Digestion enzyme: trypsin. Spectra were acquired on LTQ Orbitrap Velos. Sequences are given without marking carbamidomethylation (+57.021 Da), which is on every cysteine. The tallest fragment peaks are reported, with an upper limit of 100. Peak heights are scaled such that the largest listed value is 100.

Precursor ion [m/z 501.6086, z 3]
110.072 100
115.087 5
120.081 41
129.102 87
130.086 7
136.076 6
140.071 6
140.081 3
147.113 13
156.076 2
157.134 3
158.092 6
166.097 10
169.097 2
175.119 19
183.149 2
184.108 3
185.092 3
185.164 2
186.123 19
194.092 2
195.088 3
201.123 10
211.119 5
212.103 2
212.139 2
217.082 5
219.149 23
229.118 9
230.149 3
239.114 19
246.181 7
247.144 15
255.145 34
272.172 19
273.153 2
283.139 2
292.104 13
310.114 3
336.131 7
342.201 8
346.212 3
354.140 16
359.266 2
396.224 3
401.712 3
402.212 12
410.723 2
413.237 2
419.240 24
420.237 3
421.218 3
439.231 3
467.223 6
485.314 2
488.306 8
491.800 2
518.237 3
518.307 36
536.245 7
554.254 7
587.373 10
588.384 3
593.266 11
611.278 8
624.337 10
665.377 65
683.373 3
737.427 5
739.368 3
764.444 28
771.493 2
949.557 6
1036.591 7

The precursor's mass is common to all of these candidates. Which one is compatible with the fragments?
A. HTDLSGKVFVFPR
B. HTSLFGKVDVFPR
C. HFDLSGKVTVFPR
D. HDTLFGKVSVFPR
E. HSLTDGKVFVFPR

A, which is HTDLSGKVFVFPR. Looking at matched b and y ions, we get 15 for A, 7 for B, 5 for C, 8 for D and 12 for E.

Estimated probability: 0.99
Marked peaks: immonium H = 110.072; y5+ = 665.377; immonium F = 120.081; y4+ = 518.307; y2-NH3+ = 255.145; y6+ = 764.444; y3+ = 419.240; VF-CO internal = 219.149; GK internal = 186.123; y1+ = 175.119; b2+ = 239.114; y2+ = 272.172; b3+ = 354.140; VF internal = 247.144; y3-NH3+ = 402.212; b6-H2O+ = 593.266; y11-NH3++ = 624.337; LS internal = 201.123; DL internal = 229.118; b6+ = 611.278; b5-H2O+ = 536.245; y9+ = 1036.591; b5+ = 554.254; b3-H2O+ = 336.131; y1-NH3+ = 158.092; b4+ = 467.223; y8+ = 949.557; a2+ = 211.119; TD internal = 217.082; y12++ = 683.373; b7+ = 739.368; a4+ = 439.231; VFV internal = 346.212; SGK internal = 273.153; b8-H2O++ = 410.723